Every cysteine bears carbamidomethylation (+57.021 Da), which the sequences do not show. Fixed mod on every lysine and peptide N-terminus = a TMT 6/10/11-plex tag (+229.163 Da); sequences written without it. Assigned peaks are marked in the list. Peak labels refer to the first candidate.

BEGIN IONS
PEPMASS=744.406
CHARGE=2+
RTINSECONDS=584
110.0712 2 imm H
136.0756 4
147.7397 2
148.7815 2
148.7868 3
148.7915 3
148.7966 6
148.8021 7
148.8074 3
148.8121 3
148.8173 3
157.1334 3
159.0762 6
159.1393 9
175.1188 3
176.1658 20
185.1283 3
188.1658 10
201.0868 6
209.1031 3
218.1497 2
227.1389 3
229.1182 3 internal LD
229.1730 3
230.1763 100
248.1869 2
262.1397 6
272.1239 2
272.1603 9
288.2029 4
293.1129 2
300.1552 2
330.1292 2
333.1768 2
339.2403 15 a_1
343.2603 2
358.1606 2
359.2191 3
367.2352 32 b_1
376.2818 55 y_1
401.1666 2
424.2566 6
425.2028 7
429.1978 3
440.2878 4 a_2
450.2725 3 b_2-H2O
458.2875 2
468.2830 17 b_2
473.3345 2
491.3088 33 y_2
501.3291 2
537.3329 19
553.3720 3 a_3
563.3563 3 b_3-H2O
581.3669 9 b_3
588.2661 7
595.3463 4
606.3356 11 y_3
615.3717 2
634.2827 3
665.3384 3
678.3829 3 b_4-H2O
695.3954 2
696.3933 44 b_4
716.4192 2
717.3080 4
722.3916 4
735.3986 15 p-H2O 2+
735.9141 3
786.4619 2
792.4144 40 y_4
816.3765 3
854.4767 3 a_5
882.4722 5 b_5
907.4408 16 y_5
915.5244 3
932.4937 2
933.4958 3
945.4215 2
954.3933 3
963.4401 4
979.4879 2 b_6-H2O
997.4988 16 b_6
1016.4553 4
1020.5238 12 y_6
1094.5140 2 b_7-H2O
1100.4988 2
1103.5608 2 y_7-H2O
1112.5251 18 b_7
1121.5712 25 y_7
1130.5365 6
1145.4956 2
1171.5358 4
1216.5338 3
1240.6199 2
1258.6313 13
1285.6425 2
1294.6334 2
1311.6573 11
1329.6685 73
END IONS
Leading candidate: HTLDWDDK (0.99)
Modified residues: only the fixed ones; Molecular formula: C61[13C]8H104N14[15N]2O20; Calculated monoisotopic mass: 1486.7822 Da; Intensity explained: 46%; Bond coverage: 7 of 7; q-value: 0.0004; Precursor neutral mass: 1486.797 Da; Specificity: one end was not made by the enzyme

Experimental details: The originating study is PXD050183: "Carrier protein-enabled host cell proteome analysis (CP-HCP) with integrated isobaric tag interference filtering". Origin (species): Escherichia coli. Conditions of this sample: strain: DH5-alpha; material: cell lysate digest; medium: LB broth. Digestion: trypsin. Instrument: Orbitrap Fusion; fragmentation: HCD.